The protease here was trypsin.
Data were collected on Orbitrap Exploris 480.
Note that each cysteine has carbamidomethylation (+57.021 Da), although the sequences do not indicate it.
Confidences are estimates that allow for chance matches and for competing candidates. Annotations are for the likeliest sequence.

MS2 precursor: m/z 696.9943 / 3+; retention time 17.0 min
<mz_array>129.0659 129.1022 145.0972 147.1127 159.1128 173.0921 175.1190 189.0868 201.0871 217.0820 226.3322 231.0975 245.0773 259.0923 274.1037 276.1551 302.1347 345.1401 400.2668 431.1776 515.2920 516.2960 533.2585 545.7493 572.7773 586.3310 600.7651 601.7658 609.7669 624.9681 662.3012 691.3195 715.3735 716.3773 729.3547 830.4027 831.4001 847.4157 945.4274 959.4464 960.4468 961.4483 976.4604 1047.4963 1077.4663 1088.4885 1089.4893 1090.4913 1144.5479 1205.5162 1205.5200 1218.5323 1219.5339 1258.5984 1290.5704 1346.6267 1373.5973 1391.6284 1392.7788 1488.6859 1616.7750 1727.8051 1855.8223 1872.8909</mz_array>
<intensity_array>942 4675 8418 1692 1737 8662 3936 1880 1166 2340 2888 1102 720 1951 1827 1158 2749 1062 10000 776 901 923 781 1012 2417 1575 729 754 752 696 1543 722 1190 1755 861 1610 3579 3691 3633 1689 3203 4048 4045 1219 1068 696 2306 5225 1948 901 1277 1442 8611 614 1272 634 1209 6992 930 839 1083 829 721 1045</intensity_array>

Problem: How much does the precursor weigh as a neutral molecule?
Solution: Computed: 2087.961 Da. Method: (m/z − 1.00728) × 3.

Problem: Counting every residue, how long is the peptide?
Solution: Number of residues: 19.

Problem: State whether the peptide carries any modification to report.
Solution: No, there is none to report.

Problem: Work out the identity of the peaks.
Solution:
y1 +K: 147.1127
y2 +E: 276.1551
y4 +QE: 533.2585
y5 +E: 662.3012
y7 +GK: 847.4157
y8 +E: 976.4604
y9 +A: 1047.4963
y10 +P: 1144.5479
y10^2: 572.7773
y11 +N: 1258.5984
y13 +TE: 1488.6859
y14 +K: 1616.7750
y17 +GAQ: 1872.8909
y17^3: 624.9681
b2 +TD: 217.0820
b3 +G: 274.1037
b4 +A: 345.1401
b9: 945.4274
y1-18: 129.1022
y15-17: 1727.8051
a2: 189.0868
prec-17^3: 691.3195

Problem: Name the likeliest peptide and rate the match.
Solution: TDGAQKTENPAEGKEQEEK
Certainty: very high, 99%